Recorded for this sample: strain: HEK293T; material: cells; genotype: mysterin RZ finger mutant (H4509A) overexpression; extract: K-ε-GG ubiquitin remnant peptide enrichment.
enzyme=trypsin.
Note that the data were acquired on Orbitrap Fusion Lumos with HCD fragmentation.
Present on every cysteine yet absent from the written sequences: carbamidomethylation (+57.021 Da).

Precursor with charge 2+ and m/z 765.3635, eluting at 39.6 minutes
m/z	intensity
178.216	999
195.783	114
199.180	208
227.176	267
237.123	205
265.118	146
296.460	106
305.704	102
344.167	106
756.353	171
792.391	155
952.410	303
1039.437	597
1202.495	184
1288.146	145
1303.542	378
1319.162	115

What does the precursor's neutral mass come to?
That works out to 1528.712 Da: (m/z − 1.00728) × 2.

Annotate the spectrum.
792.391 (y5); 952.410 (y6 +C); 1039.437 (y7 +S); 1202.495 (y8 +Y); 1303.542 (y9 +T); 227.176 (b2 +IL); 199.180 (a2); 756.353 (parent-18(2+)); 237.123 (internal TY-28); 265.118 (internal TY)

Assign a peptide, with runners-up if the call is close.
ILTYSCCSQK(gg)R
Certainty: confident